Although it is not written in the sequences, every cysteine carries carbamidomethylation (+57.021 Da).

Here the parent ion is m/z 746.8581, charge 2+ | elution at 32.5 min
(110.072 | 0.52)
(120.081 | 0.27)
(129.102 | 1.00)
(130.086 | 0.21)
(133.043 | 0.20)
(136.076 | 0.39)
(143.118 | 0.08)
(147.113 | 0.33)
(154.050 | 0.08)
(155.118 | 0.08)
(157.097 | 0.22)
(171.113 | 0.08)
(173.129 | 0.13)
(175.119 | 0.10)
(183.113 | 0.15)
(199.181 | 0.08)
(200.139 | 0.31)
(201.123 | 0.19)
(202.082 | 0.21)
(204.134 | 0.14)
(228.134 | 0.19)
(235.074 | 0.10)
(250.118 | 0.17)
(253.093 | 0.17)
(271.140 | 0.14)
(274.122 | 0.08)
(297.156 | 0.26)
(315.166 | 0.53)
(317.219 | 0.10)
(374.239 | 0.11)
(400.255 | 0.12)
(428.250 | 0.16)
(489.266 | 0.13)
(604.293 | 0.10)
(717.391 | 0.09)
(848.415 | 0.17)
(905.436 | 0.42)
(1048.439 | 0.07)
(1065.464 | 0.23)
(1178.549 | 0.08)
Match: LSNLCGPFDDNIK
Confidence: very strong
Modifications: only the fixed ones
Bonds covered: 9 of 12
Protein match: PhoH-like protein (VSAL_I0995, B6EIN7)
Protein positions: 20-32
Protein's organism: Aliivibrio salmonicida
Precursor neutral mass: 1491.702 Da
Order not fixed by the main ion series: L1-S2, P7-F8, N11-I12
Peaks accounted for: 129.102 y1-H2O; 315.166 b3; 905.436 y8; 147.113 y1; 200.139 NL-CO internal; 120.081 imm. F; 297.156 b3-H2O; 1065.464 y9; 202.082 SN internal; 130.086 y1-NH3; 133.043 imm. C(cam); 201.123 b2; 228.134 NL internal; 848.415 y7; 428.250 b4; 183.113 b2-H2O; 489.266 y4; 173.129 a2; 400.255 a4; 374.239 y3; 604.293 y5; 1178.549 y10; 274.122 LC internal; 1048.439 y9-NH3

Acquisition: The material is from Aliivibrio salmonicida LFI1238. Sample details: strain: LFI1238; medium: minimal medium with 1% beta-chitin as sole carbon source; time: mid-exponential phase. Proteins were digested with trypsin. Mass spectrometer Q Exactive, fragmentation HCD.